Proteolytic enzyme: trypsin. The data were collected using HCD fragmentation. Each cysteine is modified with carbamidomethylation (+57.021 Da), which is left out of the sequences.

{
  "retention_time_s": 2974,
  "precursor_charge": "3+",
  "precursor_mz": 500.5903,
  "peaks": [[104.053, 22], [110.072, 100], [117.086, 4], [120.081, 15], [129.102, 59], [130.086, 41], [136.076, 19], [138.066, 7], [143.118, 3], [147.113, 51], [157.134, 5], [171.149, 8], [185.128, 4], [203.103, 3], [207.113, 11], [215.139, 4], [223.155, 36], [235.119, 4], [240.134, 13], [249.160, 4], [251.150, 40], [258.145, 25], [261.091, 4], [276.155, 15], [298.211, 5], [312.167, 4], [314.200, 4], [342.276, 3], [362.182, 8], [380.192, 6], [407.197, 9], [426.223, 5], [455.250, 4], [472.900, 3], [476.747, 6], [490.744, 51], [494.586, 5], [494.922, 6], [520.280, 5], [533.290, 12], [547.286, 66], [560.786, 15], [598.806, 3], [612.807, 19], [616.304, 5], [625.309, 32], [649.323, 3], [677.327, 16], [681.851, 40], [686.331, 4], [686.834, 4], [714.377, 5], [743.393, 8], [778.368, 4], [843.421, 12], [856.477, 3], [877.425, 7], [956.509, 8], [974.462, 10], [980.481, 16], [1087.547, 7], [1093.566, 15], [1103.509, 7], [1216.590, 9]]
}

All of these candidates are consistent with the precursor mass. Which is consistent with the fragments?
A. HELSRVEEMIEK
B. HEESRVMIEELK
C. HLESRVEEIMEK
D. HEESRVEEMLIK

Final answer: C, HLESRVEEIMEK.

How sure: very strong
Fragment annotation:
| m/z | ion |
|---|---|
| 104.053 | imm M |
| 110.072 | imm H |
| 129.102 | y(1)-H2O |
| 130.086 | y(1)-NH3 |
| 147.113 | y(1) |
| 223.155 | a(2) |
| 251.150 | b(2) |
| 258.145 | y(2)-H2O |
| 261.091 | internal-ME |
| 276.155 | y(2) |
| 312.167 | b(5) 2+ |
| 362.182 | b(3)-H2O |
| 380.192 | b(3) |
| 407.197 | y(3) |
| 426.223 | b(7) 2+ |
| 490.744 | b(8) 2+ |
| 494.586 | precursor-H2O 3+ |
| 494.922 | precursor-H2O 3+ M+1 |
| 520.280 | y(4) |
| 547.286 | b(9) 2+ |
| 560.786 | y(9) 2+ |
| 612.807 | b(10) 2+ |
| 616.304 | y(10)-H2O 2+ |
| 625.309 | y(10) 2+ |
| 649.323 | y(5) |
| 677.327 | b(11) 2+ |
| 681.851 | y(11) 2+ |
| 778.368 | y(6) |
| 980.481 | b(8) |
| 1093.566 | b(9) |